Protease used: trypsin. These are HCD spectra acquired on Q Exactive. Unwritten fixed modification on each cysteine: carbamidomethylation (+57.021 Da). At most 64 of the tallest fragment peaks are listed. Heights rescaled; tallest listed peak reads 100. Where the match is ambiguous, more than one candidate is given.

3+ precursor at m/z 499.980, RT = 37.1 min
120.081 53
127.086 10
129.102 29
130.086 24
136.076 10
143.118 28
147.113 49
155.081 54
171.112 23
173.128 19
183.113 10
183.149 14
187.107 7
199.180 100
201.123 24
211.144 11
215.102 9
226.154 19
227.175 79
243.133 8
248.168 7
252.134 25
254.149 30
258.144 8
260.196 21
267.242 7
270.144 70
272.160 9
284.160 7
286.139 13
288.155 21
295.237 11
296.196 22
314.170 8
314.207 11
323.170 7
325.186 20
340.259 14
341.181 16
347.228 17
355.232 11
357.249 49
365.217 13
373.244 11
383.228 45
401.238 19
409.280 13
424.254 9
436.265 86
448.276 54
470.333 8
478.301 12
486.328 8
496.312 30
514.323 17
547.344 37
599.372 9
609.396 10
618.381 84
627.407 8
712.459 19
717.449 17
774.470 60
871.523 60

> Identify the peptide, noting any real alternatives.
- ILLSSLPGVAVTSIK (very high)

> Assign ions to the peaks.
y1 147.113
y2 260.196
y3 347.228
y4 448.276
y5 547.344
y6 618.381
y7 717.449
y8 774.470
y9 871.523
y9²⁺ 436.265
b2 227.175
b3 340.259
b5 514.323
b6 627.407
y1-H2O 129.102
y1-NH3 130.086
b4-H2O 409.280
b5-H2O 496.312
b6-H2O 609.396
a2 199.180
a5 486.328
internal PG-CO 127.086
internal VA-CO 143.118
internal PG 155.081
internal VA 171.112
internal LS-CO 173.128
internal LS-H2O 183.113
internal LP-CO 183.149
internal LS 201.123
internal LP 211.144
internal PGV 254.149
internal LSS-H2O 270.144
internal AVT 272.160
internal LSS 288.155
internal LLS-H2O 296.196
internal LLS 314.207
internal PGVA 325.186
internal LLSS 401.238
internal PGVAV 424.254